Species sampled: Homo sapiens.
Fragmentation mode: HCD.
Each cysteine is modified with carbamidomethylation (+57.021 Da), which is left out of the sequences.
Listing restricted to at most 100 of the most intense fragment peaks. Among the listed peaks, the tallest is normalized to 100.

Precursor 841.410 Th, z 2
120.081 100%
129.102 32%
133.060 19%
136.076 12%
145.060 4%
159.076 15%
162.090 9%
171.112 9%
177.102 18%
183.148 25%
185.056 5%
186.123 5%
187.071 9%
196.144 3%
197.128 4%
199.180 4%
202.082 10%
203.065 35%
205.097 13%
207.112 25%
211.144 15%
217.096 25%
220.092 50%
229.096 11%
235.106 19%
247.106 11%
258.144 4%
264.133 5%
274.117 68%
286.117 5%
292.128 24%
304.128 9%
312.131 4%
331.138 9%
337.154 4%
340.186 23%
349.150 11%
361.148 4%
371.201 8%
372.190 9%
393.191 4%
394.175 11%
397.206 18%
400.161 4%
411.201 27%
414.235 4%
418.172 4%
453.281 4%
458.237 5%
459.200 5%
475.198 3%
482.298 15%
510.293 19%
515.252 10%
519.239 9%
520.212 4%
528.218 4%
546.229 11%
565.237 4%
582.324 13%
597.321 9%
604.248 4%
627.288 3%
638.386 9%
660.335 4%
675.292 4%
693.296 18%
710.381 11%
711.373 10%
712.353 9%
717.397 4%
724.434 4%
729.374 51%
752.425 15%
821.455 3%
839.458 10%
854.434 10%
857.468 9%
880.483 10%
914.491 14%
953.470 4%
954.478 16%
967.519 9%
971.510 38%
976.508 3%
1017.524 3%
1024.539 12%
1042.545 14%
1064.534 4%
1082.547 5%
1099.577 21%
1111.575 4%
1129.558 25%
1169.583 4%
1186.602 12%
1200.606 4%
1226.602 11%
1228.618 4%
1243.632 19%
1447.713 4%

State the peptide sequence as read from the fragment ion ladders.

The precursor is at m/z 841.410, its charge is 2+, and its neutral mass is 1680.805 Da.

From a start of water plus a proton (19.018), the y ions read from the C-terminal end:
y1 133.060: +114.042 = N
y2 220.092: +87.032 = S
y? 519.239: +299.147 = a gap that may be L/I + W (this step gives no order)
y? 729.374: +210.135 = a gap that may be L/I + P (this step gives no order)
y? 857.468: +128.094 = K
y? 914.491: +57.023 = G
y? 971.510: +57.019 = G
y? 1042.545: +71.035 = A
y? 1099.577: +57.032 = G
y? 1186.602: +87.025 = S
y? 1243.632: +57.030 = G
y? 1447.713: +204.081 = a gap that may be F + G (this step gives no order)
How far from the last y ion to MH+? 234.10 = a gap that may be A + Y, or F + S, or H + P (this step gives no order)

b series from the N-terminal end, starting value H+ (1.007):
b2 235.106: +234.099 = a gap that may be A + Y, or F + S, or H + P (this step gives no order)
b3 292.128: +57.022 = G

Across the two ladders, b 292.128 to the complement of y 1243.632: 147.06 = F

Together the steps give <gap 234.099>GFGSGAGGK<gap 210.135><gap 299.147>SN, with each open stretch written as its mass.

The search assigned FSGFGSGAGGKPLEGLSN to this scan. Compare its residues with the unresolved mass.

- FS: calculated 234.100, observed 234.099
- PL: calculated 210.137, observed 210.135
- EGL: calculated 299.148, observed 299.147
Its calculated mass is 1680.811 Da, and the precursor gives 1680.805.

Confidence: 99%
Peak assignments: imm F 120.081, y1 133.060, int SG 145.060, int EG-CO 159.076, int GL 171.112, int GF-CO 177.102, int PL-CO 183.148, int GK 186.123, int EG 187.071, y2-H2O 202.082, y2-NH3 203.065, int GF 205.097, a2 207.112, int PL 211.144, b2-H2O 217.096, y2 220.092, b2 235.106, int GLS 258.144, a3 264.133, b3-H2O 274.117, b3 292.128, int PLE 340.186, int SGFG 349.150, y4-H2O 372.190, int PLEG 397.206, int PLEGL 510.293, y5 519.239, b6-H2O 565.237, int PLEGLS 597.321, b8-H2O 693.296, y7-NH3 712.353, y7 729.374, y8-H2O 839.458, y8 857.468, y9 914.491, y10-NH3 954.478, y10 971.510, y11-H2O 1024.539, y11 1042.545, y12-NH3 1082.547, y12 1099.577, y13-NH3 1169.583, y13 1186.602, y14-NH3 1226.602, y14 1243.632, y16 1447.713